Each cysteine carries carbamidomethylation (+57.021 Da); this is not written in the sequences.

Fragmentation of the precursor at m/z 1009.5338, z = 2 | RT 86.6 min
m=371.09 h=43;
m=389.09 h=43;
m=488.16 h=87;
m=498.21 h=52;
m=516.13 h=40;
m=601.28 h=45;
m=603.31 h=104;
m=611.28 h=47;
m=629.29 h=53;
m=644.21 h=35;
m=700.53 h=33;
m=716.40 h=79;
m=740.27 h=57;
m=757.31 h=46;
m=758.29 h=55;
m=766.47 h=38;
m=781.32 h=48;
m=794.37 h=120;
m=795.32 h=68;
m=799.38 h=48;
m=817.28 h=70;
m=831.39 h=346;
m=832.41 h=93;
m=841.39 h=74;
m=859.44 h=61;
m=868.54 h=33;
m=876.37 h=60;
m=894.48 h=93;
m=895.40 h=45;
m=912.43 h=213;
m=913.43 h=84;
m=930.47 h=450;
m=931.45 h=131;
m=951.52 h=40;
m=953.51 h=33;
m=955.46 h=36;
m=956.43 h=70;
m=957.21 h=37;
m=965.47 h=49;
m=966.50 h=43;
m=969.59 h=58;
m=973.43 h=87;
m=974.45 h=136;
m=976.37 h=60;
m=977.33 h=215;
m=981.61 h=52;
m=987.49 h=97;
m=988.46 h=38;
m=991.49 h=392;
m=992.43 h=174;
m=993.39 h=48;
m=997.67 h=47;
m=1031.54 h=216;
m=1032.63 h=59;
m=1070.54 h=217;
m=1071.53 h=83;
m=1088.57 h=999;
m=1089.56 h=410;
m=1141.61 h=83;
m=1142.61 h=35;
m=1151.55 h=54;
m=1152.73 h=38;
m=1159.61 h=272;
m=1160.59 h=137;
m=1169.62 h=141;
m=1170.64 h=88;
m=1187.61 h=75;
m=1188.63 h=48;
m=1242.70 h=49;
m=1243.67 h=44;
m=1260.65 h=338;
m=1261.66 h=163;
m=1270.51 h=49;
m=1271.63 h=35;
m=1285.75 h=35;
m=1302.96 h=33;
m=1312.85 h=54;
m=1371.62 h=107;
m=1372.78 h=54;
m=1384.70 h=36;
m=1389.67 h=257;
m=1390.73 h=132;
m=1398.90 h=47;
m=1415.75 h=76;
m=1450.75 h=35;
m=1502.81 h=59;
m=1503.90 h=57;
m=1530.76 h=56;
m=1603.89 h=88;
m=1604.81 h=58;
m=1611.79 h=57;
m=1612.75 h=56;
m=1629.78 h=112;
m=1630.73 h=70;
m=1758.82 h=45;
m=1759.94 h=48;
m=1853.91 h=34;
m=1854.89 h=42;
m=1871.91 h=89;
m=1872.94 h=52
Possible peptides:
  ISDVTLETAGTVDLDVEIK (prob. 99%)
Elemental formula: C87H148N20O34 | Calculated mass: 2017.0467 Da | Matched intensity: 69% | Bonds covered: 14 of 18 | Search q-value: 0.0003 | Protein match: YvbH-like oligomerisation region (HNR31_000027, A0A7V9Z3E9) | Protein positions: 84-102
Peak annotations: y3 at 389.09 | y4 or a5 at 488.16 | b5-H2O at 498.21 | a6 at 601.28 | y5 at 603.31 | b6-H2O at 611.28 | b6 at 629.29 | y6 at 716.40 | b7-H2O at 740.27 | b7 at 758.29 | y7 at 831.39 | y7+i at 832.41 | b8-H2O at 841.39 | b8 at 859.44 | b9-H2O at 912.43 | y8 or b9 at 930.47 | b10-H2O at 969.59 | b10 at 987.49 | b10+i at 988.46 | y9 at 1031.54 | y9+i at 1032.63 | b11-H2O or y10-H2O at 1070.54 | y10 at 1088.57 | y10+i at 1089.56 | y11-H2O at 1141.61 | y11 at 1159.61 | y11+i at 1160.59 | b12-H2O at 1169.62 | b12-H2O+i at 1170.64 | b12 at 1187.61 | b12+i at 1188.63 | y12-H2O at 1242.70 | y12 at 1260.65 | y12+i at 1261.66 | y13-H2O at 1371.62 | y13-H2O+i at 1372.78 | y13 at 1389.67 | y13+i at 1390.73 | b14 at 1415.75 | y14 at 1502.81 | y14+i at 1503.90 | b15 at 1530.76 | y15 at 1603.89 | y15+i at 1604.81 | b16-H2O at 1611.79 | b16-H2O+i at 1612.75 | b16 at 1629.78 | b16+i at 1630.73 | b17 at 1758.82 | b17+i at 1759.94 | b18-H2O at 1853.91 | b18-H2O+i at 1854.89 | b18 at 1871.91 | b18+i at 1872.94

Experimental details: Material from Thermaerobacillus caldiproteolyticus was analysed. The digesting enzyme was trypsin. Instrument = LTQ Orbitrap Elite; fragmentation = CID. Fragment tolerance: 0.5 m/z.